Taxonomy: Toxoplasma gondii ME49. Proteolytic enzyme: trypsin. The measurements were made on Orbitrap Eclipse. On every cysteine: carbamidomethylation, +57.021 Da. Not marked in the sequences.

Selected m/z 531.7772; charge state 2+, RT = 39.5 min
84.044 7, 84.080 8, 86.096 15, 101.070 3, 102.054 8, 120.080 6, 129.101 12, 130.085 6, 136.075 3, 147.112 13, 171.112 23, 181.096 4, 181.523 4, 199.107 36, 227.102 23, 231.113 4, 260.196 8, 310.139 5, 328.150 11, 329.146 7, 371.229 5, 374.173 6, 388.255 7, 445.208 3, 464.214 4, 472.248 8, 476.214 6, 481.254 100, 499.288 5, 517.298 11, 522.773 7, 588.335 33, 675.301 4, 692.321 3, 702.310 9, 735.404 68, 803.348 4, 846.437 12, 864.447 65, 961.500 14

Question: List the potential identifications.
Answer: TPEFAEQIK 0.99

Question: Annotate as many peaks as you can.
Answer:
147.112,y1 +K
260.196,y2 +I
388.255,y3 +Q
517.298,y4 +E
588.335,y5 +A
735.404,y6 +F
864.447,y7 +E
961.500,y8 +P
481.254,y8^2
199.107,b2 +TP
328.150,b3 +E
675.301,b6 +FAE
129.101,y1-H2O
130.085,y1-NH3
371.229,y3-NH3
499.288,y4-H2O
846.437,y7-H2O
472.248,y8-H2O^2
181.096,b2-H2O
310.139,b3-H2O
171.112,a2
522.773,parent-H2O^2
227.102,internal-PE
329.146,internal-AEQ
374.173,internal-PEF
445.208,internal-PEFA
476.214,internal-FAEQ
702.310,internal-PEFAEQ
84.044,imm(E-H2O)
84.080,imm(K-NH3)
86.096,imm(L/I)
101.070,imm(Q)
102.054,imm(E)
120.080,imm(F)

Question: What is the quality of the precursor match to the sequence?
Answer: The theoretical m/z is 531.7769, which gives an error of +0.5 ppm.

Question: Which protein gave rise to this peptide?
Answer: Alba 2 (TGME49_218820, A0A125YFQ8), residues 121 to 129.

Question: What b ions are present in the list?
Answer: b2, b3 and b6.

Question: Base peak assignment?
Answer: The m/z 481.254 peak is y8^2, meaning the last 8 residues (PEFAEQIK), charge 2+.